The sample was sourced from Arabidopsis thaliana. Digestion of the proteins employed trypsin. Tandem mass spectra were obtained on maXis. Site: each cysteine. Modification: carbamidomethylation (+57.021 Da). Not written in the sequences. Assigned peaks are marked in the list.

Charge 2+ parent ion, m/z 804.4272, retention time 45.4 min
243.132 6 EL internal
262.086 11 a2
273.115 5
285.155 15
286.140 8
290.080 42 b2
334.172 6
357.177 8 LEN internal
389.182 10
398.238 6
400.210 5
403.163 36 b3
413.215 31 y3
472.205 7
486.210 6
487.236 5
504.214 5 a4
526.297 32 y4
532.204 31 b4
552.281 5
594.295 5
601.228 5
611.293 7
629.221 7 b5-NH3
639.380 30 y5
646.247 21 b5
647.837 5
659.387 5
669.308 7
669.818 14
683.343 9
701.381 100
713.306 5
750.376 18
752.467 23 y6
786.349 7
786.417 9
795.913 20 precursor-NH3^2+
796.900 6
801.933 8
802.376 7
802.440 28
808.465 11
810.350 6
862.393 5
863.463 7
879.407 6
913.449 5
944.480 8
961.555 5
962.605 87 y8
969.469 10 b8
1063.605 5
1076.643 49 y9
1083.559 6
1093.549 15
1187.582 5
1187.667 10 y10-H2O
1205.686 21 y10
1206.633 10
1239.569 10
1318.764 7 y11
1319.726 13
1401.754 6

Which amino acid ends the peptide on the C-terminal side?
Lysine, i.e. K.

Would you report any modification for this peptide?
No, none.

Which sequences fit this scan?
CELENPIILIHEK
Confidence: very strong

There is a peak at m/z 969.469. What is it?
m/z 969.469 is labelled b8, which refers to the first 8 residues (CELENPII), charge 1+.

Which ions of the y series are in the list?
y3, y4, y5, y6, y8, y9, y10 and y11.

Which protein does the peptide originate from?
Chaperonin CPN60-like 2, mitochondrial (At3g13860, Q93ZM7), residues 243 to 255; it is shared, with other genes numbering 3.